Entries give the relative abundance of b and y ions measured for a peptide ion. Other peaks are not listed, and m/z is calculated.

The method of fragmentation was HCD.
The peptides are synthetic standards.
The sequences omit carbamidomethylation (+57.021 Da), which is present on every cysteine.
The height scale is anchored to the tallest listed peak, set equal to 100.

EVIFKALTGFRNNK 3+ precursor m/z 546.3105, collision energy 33
1) [574.830]=100 [y10²⁺]
2) [648.365]=95 [y11²⁺]
3) [229.118]=79 [b2]
4) [510.783]=64 [y9²⁺]
5) [704.907]=62 [y12²⁺]
6) [836.437]=36 [y7]
7) [1020.559]=34 [y9]
8) [735.390]=30 [y6]
9) [949.521]=20 [y8]
10) [418.722]=18 [y7²⁺]
11) [147.113]=15 [y1]
12) [475.264]=15 [y8²⁺]
13) [261.156]=13 [y2]
14) [342.202]=11 [b3]
15) [745.909]=7 [b13²⁺]
16) [375.199]=6 [y3]
17) [368.198]=6 [y6²⁺]
18) [678.368]=6 [y5]
19) [531.300]=6 [y4]
20) [1148.653]=6 [y10]
21) [754.441]=4 [y13²⁺]
22) [631.866]=4 [b11²⁺]
23) [688.403]=4 [b6]
24) [339.688]=3 [y5²⁺]
25) [489.271]=2 [b4]
26) [688.888]=1 [b12²⁺]
27) [266.154]=1 [y4²⁺]
28) [1295.722]=1 [y11]
29) [131.081]=1 [y2²⁺]

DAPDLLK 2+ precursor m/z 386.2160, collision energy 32
1) [585.361]=100 [y5]
2) [293.184]=99 [y5²⁺]
3) [488.308]=63 [y4]
4) [147.113]=44 [y1]
5) [260.197]=44 [y2]
6) [373.281]=41 [y3]
7) [187.071]=37 [b2]
8) [656.398]=1 [y6]
9) [328.703]=1 [y6²⁺]
10) [284.124]=1 [b3]
11) [399.151]=1 [b4]

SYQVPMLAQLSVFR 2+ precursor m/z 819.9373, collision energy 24
1) [1161.645]=100 [y10]
2) [379.161]=43 [b3]
3) [478.230]=20 [b4]
4) [820.468]=19 [y7]
5) [581.326]=15 [y10²⁺]
6) [819.407]=12 [b7]
7) [1260.713]=8 [y11]
8) [251.103]=6 [b2]
9) [630.860]=4 [y11²⁺]
10) [749.430]=3 [y6]
11) [933.552]=3 [y8]
12) [508.288]=2 [y4]
13) [322.187]=2 [y2]
14) [1064.592]=2 [y9]
15) [421.256]=2 [y3]
16) [1388.772]=2 [y12]
17) [621.372]=1 [y5]
18) [575.282]=1 [b5]
19) [694.890]=1 [y12²⁺]
20) [890.444]=1 [b8]
21) [1131.587]=1 [b10]
22) [175.119]=1 [y1]
23) [1018.503]=1 [b9]

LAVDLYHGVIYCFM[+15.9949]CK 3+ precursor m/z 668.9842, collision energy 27
1) [910.912]=100 [y14²⁺]
2) [185.128]=53 [b2]
3) [946.431]=51 [y15²⁺]
4) [861.378]=42 [y13²⁺]
5) [761.278]=16 [y5]
6) [665.791]=15 [y10²⁺]
7) [924.341]=14 [y6]
8) [1037.425]=13 [y7]
9) [968.520]=12 [b9]
10) [1193.515]=10 [y9]
11) [803.864]=10 [y12²⁺]
12) [747.322]=10 [y11²⁺]
13) [147.113]=10 [y1]
14) [1081.604]=7 [b10]
15) [284.197]=6 [b3]
16) [307.143]=5 [y2]
17) [601.247]=5 [y4]
18) [462.674]=4 [y6²⁺]

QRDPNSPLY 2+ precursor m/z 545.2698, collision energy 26
1) [398.191]=100 [b7²⁺]
2) [698.322]=88 [b6]
3) [392.218]=81 [y3]
4) [182.081]=58 [y1]
5) [454.733]=48 [b8²⁺]
6) [908.458]=39 [b8]
7) [349.664]=25 [b6²⁺]
8) [611.290]=19 [b5]
9) [479.250]=13 [y4]
10) [400.194]=12 [b3]
11) [285.167]=10 [b2]
12) [295.165]=7 [y2]
13) [805.373]=3 [y7]
14) [306.148]=2 [b5²⁺]
15) [690.346]=2 [y6]
16) [497.247]=1 [b4]
17) [961.474]=1 [y8]
18) [795.374]=1 [b7]
19) [249.127]=1 [b4²⁺]